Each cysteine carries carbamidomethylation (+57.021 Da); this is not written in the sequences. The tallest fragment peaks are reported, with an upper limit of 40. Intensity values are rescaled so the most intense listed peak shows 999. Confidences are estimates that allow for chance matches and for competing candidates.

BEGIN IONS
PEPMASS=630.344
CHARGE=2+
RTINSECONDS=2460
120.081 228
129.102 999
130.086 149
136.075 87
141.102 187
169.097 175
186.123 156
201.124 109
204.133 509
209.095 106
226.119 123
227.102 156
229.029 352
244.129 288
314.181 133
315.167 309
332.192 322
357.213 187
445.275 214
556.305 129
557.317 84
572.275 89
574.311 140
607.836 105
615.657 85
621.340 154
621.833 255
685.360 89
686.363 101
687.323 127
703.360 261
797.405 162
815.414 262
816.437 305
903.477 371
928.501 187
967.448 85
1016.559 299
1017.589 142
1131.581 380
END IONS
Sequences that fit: none found

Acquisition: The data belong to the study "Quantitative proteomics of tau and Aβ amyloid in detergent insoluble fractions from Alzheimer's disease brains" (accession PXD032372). Sample organism: Homo sapiens. Conditions of this sample: material: frontal cortex; clinical group: Alzheimer's disease. The sample was digested using Lys-N. MS2 spectra: HCD, acquired on Orbitrap Eclipse.